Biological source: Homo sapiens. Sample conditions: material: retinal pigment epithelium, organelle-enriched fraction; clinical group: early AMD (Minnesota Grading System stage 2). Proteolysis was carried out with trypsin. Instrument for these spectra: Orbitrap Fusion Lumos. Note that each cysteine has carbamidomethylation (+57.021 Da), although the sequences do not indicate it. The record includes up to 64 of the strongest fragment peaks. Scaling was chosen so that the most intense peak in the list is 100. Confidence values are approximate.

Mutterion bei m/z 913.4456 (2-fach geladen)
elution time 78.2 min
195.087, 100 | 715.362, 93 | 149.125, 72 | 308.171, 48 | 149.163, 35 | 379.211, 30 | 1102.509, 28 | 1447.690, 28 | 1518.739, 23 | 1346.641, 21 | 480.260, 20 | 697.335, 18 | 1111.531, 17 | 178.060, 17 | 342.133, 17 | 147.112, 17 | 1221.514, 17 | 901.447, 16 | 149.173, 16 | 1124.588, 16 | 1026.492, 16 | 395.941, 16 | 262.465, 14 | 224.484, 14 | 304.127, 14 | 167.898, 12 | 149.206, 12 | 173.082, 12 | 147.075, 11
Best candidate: GHLATMLNSWPEDNIK
Match probability: 99%
Also possible: none
Modifications: none; Monoisotopic mass: 1824.8829 Da; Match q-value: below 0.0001; Organism: Homo sapiens; Precursor neutral mass: 1824.877 Da
Peak labels:
195.087, 100 <b2> | 715.362, 93 <y6> | 149.125, 72 <?> | 308.171, 48 <b3> | 149.163, 35 <?> | 379.211, 30 <b4> | 1102.509, 28 <y9> | 1447.690, 28 <y12> | 1518.739, 23 <y13> | 1346.641, 21 <y11> | 480.260, 20 <b5> | 697.335, 18 <?> | 1111.531, 17 <b10> | 178.060, 17 <?> | 342.133, 17 <internal PED> | 147.112, 17 <y1> | 1221.514, 17 <?> | 901.447, 16 <y7> | 149.173, 16 <?> | 1124.588, 16 <?> | 1026.492, 16 <?> | 395.941, 16 <?> | 262.465, 14 <?> | 224.484, 14 <?> | 304.127, 14 <?> | 167.898, 12 <?> | 149.206, 12 <?> | 173.082, 12 <?> | 147.075, 11 <?>